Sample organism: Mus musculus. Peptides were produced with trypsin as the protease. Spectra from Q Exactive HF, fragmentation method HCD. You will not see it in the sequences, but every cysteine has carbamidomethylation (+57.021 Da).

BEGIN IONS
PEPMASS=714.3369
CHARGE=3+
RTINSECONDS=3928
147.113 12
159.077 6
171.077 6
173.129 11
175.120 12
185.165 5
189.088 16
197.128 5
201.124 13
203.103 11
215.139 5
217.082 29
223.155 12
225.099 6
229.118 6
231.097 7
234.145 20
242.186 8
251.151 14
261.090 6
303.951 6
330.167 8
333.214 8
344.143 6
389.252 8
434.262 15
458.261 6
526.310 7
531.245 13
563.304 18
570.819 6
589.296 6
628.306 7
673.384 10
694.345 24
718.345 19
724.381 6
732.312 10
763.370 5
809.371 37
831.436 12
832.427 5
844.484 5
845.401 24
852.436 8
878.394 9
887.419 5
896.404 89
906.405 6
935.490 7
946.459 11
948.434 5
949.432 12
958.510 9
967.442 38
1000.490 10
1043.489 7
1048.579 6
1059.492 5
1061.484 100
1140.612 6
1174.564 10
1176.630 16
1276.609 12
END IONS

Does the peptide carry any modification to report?
Yes, this peptide carries deamidation on N13.

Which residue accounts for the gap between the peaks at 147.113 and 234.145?
The match is serine (S): gap 87.032, residue mass 87.032.

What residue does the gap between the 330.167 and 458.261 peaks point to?
The distance between the peaks is 128.094, which fits the residue mass of lysine (K), 128.095.

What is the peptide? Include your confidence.
- SELKMEIDDLASN[+0.9840]METVSK (prob. 0.99)

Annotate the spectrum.
147.113 (y1), 159.077 (internal AS), 173.129 (internal TV-CO), 189.088 (a2), 201.124 (internal TV), 203.103 (internal ET-CO), 217.082 (b2), 229.118 (internal ID), 231.097 (internal ET), 234.145 (y2), 242.186 (internal LK), 261.090 (internal ME), 330.167 (b3), 333.214 (y3), 344.143 (internal IDD), 434.262 (y4), 458.261 (b4), 531.245 (b9²⁺), 563.304 (y5), 694.345 (y6), 718.345 (b6), 809.371 (y7), 831.436 (b7), 878.394 (y8-H2O), 896.404 (y8), 946.459 (b8), 949.432 (y9-H2O), 967.442 (y9), 1061.484 (b9), 1174.564 (b10)

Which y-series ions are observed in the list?
y1, y2, y3, y4, y5, y6, y7, y8 and y9.